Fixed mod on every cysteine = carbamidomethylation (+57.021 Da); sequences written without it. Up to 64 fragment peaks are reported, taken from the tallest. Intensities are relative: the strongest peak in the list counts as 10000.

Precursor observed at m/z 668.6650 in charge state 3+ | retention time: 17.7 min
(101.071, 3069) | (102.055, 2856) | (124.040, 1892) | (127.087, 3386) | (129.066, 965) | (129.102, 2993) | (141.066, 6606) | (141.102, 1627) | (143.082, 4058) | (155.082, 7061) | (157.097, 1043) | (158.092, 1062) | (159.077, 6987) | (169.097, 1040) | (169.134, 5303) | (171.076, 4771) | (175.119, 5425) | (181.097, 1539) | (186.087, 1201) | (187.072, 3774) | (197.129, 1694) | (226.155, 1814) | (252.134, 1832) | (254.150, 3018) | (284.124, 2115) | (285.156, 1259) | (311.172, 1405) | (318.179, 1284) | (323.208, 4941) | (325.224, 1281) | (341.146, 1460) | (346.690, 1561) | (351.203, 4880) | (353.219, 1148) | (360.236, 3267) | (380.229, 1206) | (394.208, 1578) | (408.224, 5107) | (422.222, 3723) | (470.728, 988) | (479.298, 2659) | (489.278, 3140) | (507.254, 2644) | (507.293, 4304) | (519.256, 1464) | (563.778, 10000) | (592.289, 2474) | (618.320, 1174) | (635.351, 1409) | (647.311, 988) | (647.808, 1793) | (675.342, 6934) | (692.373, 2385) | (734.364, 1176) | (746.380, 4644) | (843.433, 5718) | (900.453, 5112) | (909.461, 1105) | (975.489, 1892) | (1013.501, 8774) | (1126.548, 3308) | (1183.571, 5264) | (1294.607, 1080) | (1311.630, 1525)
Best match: GEPGPVGVQGP[Oxidation]P[Oxidation]GPAGEEGKR
ID confidence: 0.75
Other possibilities: other (prob. 0.25)
Fragment annotation:
563.78,y11++
1013.50,y10
155.08,internal PG
159.08,a2
675.34,y6
843.43,y8
175.12,y1
169.13,internal PV-CO
1183.57,y12
900.45,y9
408.22,internal PGPVG
351.20,internal PGPV
171.08,internal GP[Oxidation]
746.38,y7
507.29,internal PGPVGV
143.08,internal GP[Oxidation]-CO
187.07,b2
422.22,y8++
127.09,internal PG-CO
1126.55,y11
360.24,y3
489.28,y4
101.07,immonium Q
254.15,internal GPV
129.10,internal VG-CO
102.06,immonium E
507.25,y10++
592.29,y12++
284.12,b3
252.13,internal PGP
647.81,y13-NH3++
197.13,internal PV
141.10,internal PA-CO
1311.63,y13
519.26,b6-H2O
341.15,b4
311.17,internal GPVG
285.16,internal GVQ
186.09,internal QG
734.36,y15++
618.32,y5
353.22,internal PVGV
909.46,y19++
1294.61,y13-NH3
158.09,y1-NH3
157.10,internal VG
169.10,internal PA
647.31,y13-H2O++
129.07,internal AG

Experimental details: Sample from Homo sapiens. Sample details: material: anterior tibialis tendon; extract: fascicle (laser capture). Proteolysis was carried out with trypsin. Mass spectrometer: Q Exactive.